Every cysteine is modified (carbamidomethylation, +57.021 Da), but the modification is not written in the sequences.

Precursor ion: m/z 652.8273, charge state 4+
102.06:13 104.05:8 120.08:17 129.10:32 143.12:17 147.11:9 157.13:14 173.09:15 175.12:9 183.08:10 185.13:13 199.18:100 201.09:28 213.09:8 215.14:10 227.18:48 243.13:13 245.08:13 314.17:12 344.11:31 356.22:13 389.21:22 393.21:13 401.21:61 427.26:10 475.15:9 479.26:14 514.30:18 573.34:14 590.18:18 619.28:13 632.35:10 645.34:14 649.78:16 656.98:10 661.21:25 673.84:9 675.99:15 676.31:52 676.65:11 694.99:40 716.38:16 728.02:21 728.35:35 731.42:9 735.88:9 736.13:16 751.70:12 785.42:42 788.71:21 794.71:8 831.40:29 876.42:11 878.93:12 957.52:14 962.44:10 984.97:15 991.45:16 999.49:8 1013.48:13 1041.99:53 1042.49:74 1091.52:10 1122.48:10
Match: LLEAVGGPDCHLREFEPDAIGGGAK
Match confidence: 0.99
Precursor mass error: +1.9 ppm
Cleavages seen: 12 of 24
Source protein: Sec1 family domain-containing protein 2 (SCFD2, Q8WU76)
Protein positions: 45-69
Species: Homo sapiens
Neutral mass: 2607.280 Da
Order not fixed by the main ion series: P8-D9, C10-L12, R13-E16, P17-D18, A19-I20, G21-A24
Assignments:
102.06 → imm E
120.08 → imm F
129.10 → y_1-H2O
147.11 → y_1
199.18 → a_2
227.18 → b_2
314.17 → internal LEA
356.22 → b_3
389.21 → y_5
393.21 → y_9(2+)
427.26 → b_4
573.34 → y_7
656.98 → y_18(3+)
673.84 → y_13(2+)
675.99 → y_19(3+)
694.99 → y_20(3+)
728.02 → y_21(3+)
728.35 → y_21(3+)+i
751.70 → y_22(3+)
785.42 → y_9
794.71 → y_23(3+)
878.93 → y_16(2+)
984.97 → y_18(2+)
1013.48 → y_19(2+)
1041.99 → y_20(2+)
1042.49 → y_20(2+)+i
1091.52 → y_21(2+)

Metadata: Derived from Homo sapiens. Conditions of this sample: extract: whole proteome; method: triplex SILAC (light/medium/heavy), basic reversed-phase fractionation, Q Exactive; silac mix: light DMSO, medium lenalidomide 1 uM, heavy lenalidomide 10 uM; fraction: 08. Enzyme used for proteolysis: trypsin. Acquired with HCD fragmentation.